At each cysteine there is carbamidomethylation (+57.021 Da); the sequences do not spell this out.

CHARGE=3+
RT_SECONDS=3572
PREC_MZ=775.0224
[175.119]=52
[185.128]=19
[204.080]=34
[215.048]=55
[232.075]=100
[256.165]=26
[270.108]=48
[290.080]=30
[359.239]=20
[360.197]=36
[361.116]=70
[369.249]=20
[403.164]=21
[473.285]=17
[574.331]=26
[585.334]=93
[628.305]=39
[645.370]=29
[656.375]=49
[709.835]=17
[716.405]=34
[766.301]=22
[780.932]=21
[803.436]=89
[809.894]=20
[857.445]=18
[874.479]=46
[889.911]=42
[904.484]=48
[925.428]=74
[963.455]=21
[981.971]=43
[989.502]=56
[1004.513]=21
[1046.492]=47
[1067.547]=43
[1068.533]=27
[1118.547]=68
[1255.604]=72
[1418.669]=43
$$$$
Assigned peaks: 175.119 [y1]; 359.239 [y3]; 585.334 [y5]; 656.375 [y6]; 803.436 [y7]; 874.479 [y8]; 989.502 [y9]; 1118.547 [y10]; 1255.604 [y11]; 628.305 [y11++]; 1418.669 [y12]; 709.835 [y12++]; 809.894 [y14++]; 889.911 [y15++]; 925.428 [y16++]; 981.971 [y17++]; 1046.492 [y18++]; 232.075 [b2]; 361.116 [b3]; 857.445 [y8-NH3]; 204.080 [a2]; 185.128 [int(LA)]; 290.080 [int(CE)]; 403.164 [int(CEL)]
Plausible peptides:
#1 ACELACSLYHEDAFAPELAR	0.99
Modified residues: only the fixed ones
Theoretical neutral mass: 2322.0409 Da
Precursor error: +1.9 ppm
Bonds covered: 15 of 19
Source protein: 4Fe-4S ferredoxin, iron-sulfur binding protein (Moth_0153, Q2RM48)
Protein positions: 129-148
Species: Moorella thermoacetica
Precursor neutral mass: 2322.045 Da
Stretches of unproven order: A1-C2, S7-L8, P16-E17, L18-A19

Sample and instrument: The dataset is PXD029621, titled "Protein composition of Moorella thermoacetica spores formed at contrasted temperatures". organism=Moorella thermoacetica ATCC 39073. Experimental condition: strain: ATCC 39073; material: spores; treatment: sporulation at 55 °C; medium: meat liver agar; extract: total spore protein extract. Protease for the digest: trypsin. These are HCD spectra acquired on Exactive Plus.